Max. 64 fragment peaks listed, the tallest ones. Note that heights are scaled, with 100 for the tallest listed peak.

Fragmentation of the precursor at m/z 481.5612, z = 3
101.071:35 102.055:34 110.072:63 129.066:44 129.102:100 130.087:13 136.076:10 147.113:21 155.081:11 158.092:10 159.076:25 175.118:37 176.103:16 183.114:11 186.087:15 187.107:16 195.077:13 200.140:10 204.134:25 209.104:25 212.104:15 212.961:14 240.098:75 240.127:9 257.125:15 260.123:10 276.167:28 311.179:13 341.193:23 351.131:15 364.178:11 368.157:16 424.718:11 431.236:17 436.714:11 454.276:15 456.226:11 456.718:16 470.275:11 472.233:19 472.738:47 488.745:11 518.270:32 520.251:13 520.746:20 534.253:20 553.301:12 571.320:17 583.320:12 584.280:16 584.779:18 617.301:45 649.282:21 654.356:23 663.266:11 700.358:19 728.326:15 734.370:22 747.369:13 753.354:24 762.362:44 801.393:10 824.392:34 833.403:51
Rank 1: EQQQQM(+15.99)AELHGK
Estimated confidence: confident
Modifications: oxidation on M6; Calculated mass: 1441.6620 Da; Error: -0.1 ppm; Explained intensity: 40%; Bond coverage: 7 of 11; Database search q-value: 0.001; Source protein: Ribosome binding protein 1 (RRBP1, F1MDC1)
Peak identities:
101.071 35 imm. Q
102.055 34 a1+
110.072 63 imm. H
129.066 44 unknown
129.102 100 y1-H2O+
130.087 13 y1-NH3+
136.076 10 unknown
147.113 21 y1+
155.081 11 unknown
158.092 10 unknown
159.076 25 unknown
175.118 37 unknown
176.103 16 unknown
183.114 11 unknown
186.087 15 unknown
187.107 16 y2-NH3+
195.077 13 unknown
200.140 10 unknown
204.134 25 y2+
209.104 25 unknown
212.104 15 unknown
212.961 14 unknown
240.098 75 b2-H2O+
240.127 9 unknown
257.125 15 unknown
260.123 10 unknown
276.167 28 unknown
311.179 13 unknown
341.193 23 y3+
351.131 15 unknown
364.178 11 unknown
368.157 16 b3-H2O+
424.718 11 unknown
431.236 17 unknown
436.714 11 unknown
454.276 15 y4+
456.226 11 y8-H2O++
456.718 16 y8-NH3++
470.275 11 unknown
472.233 19 unknown
472.738 47 unknown
488.745 11 unknown
518.270 32 unknown
520.251 13 y9-H2O++
520.746 20 y9-NH3++
534.253 20 unknown
553.301 12 unknown
571.320 17 unknown
583.320 12 y5+
584.280 16 y10-H2O++
584.779 18 y10-NH3++
617.301 45 unknown
649.282 21 unknown
654.356 23 y6+
663.266 11 unknown
700.358 19 unknown
728.326 15 unknown
734.370 22 unknown
747.369 13 unknown
753.354 24 unknown
762.362 44 unknown
801.393 10 y7+
824.392 34 unknown
833.403 51 unknown
Likely co-fragmented peptide: LRAETEQGEQQR [z=3] - 175.118: y1+ | 431.236: y3+ | 470.275: b4+ | 571.320: b5+ | 617.301: y5+ | 700.358: b6+

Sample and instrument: The sample was obtained from Bos taurus. Sample details: strain: German Holstein; material: kidney cortex and medulla; medium: total mixed ration, 15% crude protein. Cleaved with trypsin. The data come from Q Exactive HF.